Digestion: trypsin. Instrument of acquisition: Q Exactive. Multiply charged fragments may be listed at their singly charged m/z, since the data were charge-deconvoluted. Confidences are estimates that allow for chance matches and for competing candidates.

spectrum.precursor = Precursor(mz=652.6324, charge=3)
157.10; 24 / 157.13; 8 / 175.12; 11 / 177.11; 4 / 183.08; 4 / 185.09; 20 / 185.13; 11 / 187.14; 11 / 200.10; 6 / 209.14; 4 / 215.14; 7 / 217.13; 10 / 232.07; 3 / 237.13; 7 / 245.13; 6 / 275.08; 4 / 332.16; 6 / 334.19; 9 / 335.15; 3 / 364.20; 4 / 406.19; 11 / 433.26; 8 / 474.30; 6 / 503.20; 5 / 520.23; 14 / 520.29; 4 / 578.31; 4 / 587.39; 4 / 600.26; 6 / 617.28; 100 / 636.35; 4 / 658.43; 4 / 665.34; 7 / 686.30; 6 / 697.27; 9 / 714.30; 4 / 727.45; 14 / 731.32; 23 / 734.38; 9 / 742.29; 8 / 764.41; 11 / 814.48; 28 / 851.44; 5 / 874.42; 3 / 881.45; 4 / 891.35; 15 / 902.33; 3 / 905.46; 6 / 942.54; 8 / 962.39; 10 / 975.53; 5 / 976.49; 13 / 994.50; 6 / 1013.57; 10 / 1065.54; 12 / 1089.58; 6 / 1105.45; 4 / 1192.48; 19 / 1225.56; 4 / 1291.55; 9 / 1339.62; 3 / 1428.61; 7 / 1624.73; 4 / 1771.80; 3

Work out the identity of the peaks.
617.28 y5
157.10 a2
731.32 y6
185.09 b2
1192.48 y10
891.35 y7
520.23 y4
976.49 b9-H2O
1065.54 b10
175.12 y1
764.41 b7
406.19 y3
962.39 y8
217.13 int(PF-CO)
1291.55 y11
334.19 int(PVH)
433.26 int(PVHV)
237.13 int(VH)
665.34 b6
1428.61 y12
332.16 b3
600.26 y5-NH3
245.13 int(PF)
994.50 b9
851.44 b8
503.20 y4-NH3
1624.73 y14
1105.45 y9
1225.56 b11
578.31 int(PFPVH)
520.29 int(PVHVS)
209.14 int(VH-CO)
275.08 int(C(cam)N)
714.30 y6-NH3
1339.62 b12
335.15 y2
1771.80 y15
232.07 int(AC(cam))

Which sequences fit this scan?
SPFPVHVSE(me)AC(cam)NPNAC(cam)R [90%]

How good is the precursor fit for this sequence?
m/z (calc) = 652.6332; error = -1.2 ppm.

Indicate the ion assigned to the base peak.
The peak at m/z 617.28 is assigned to y5, which represents the last 5 residues (PNACR), charge 1+.

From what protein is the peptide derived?
Filamin-C (FLNC, Q14315, Homo sapiens), residues 462 to 478.